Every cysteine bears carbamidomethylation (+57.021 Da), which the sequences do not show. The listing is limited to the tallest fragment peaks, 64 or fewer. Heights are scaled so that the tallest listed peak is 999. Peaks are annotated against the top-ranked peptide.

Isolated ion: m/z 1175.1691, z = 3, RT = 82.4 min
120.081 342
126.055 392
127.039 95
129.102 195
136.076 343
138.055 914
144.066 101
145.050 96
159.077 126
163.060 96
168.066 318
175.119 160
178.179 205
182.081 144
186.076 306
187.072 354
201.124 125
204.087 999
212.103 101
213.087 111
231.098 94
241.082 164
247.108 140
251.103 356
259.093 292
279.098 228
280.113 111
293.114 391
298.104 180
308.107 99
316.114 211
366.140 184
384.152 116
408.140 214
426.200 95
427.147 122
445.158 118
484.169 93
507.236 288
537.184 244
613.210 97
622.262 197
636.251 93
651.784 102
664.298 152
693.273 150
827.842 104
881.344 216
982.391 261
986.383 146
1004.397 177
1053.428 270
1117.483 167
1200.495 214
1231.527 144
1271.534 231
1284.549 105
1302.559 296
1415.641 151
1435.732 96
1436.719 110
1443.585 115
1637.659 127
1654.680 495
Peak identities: 1654.680 = y16; 120.081 = imm F; 1302.559 = b12; 507.236 = y4; 1053.428 = y10; 982.391 = y9; 1271.534 = y12; 881.344 = y8; 1200.495 = y11; 622.262 = y5; 1004.397 = b9; 1117.483 = b10; 175.119 = y1; 1415.641 = b13; 986.383 = b9-18; 1231.527 = b11; 1637.659 = y16-17; 384.152 = int PNGN[+0.9840]; 1443.585 = y14; 213.087 = b2-18; 1284.549 = b12-18; 827.842 = y16(2+); 651.784 = b12(2+); 231.098 = b2
Interpretation: Q[+0.9840]TFTGHESDINAICFFPNGN[+0.9840]AFATGSDDATCR [0.80]; or Q[+0.9840]TFTGHESDINAICFFPN[+0.9840]GNAFATGSDDATCR [0.15]

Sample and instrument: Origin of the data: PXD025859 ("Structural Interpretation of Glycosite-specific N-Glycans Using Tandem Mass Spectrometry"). Recorded for this sample: organism: Mus musculus; material: brain; treatment: sialidase. Digested with trypsin. Measured on Orbitrap Fusion Lumos (HCD).